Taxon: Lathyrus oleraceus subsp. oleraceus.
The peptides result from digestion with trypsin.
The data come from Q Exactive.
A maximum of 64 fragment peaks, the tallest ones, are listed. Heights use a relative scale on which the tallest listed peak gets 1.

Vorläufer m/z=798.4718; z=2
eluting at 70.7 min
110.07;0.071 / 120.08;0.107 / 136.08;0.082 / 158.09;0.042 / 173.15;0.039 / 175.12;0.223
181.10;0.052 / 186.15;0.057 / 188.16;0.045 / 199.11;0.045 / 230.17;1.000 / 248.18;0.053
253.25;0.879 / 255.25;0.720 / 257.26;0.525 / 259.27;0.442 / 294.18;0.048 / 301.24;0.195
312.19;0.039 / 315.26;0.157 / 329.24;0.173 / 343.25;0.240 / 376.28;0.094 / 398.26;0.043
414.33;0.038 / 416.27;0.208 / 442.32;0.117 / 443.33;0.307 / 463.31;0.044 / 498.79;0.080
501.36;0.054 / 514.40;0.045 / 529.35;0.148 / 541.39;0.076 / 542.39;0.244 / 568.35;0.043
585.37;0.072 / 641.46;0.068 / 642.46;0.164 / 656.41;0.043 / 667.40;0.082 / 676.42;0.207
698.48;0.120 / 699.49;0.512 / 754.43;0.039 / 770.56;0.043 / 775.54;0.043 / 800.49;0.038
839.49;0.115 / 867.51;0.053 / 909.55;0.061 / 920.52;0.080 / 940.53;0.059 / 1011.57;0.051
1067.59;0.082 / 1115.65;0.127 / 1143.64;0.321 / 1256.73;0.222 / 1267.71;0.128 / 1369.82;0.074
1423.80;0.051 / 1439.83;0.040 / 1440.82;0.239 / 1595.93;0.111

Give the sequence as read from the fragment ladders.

Since the precursor at m/z 798.4718 has charge 2+, its neutral mass is 1594.929 Da.

The y ions, taken from the C-terminus, build up from water plus a proton (19.018):
y1 175.12: +156.10 = R
y? 585.37: +410.25 = residues not identified by this step
y? 656.41: +71.04 = A
y? 920.52: +264.11 = a gap consistent with T + Y
y? 1067.59: +147.07 = F
y? 1267.71: +200.12 = a gap consistent with L/I + S, or T + V
From the final y ion to the full peptide (MH+): 328.23 = V with the terminal +229.16

With a proton (1.007) as the starting point, the b ladder from the N-terminus reads:
b1 329.24: +328.23 = V with the terminal +229.16
b2 416.27: +87.03 = S
b3 529.35: +113.08 = L/I
b4 676.42: +147.07 = F
b5 839.49: +163.07 = Y
b6 940.53: +101.04 = T
b7 1011.57: +71.04 = A

Combined: [+229.1629]-VSLFYTA<410.25>R. These steps give only the mass of each gap. L is written for L/I.

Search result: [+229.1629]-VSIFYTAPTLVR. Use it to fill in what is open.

410.25 Da is PTLV, whose residues add up to 410.253.
The whole peptide comes to 1594.929 Da, against 1594.929 measured.

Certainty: very strong, 99%
Explained peaks: [(120.08, "imm(F)"), (136.08, "imm(Y)"), (158.09, "y1-17"), (175.12, "y1"), (230.17, "cleaved tag"), (294.18, "int(PTL-18)"), (301.24, "a1"), (312.19, "int(PTL)"), (329.24, "b1"), (398.26, "b2-18"), (416.27, "b2"), (501.36, "a3"), (529.35, "b3"), (568.35, "y5-17"), (585.37, "y5"), (656.41, "y6"), (676.42, "b4"), (839.49, "b5"), (920.52, "y8"), (940.53, "b6"), (1011.57, "b7"), (1067.59, "y9"), (1267.71, "y11"), (1595.93, "precursor")]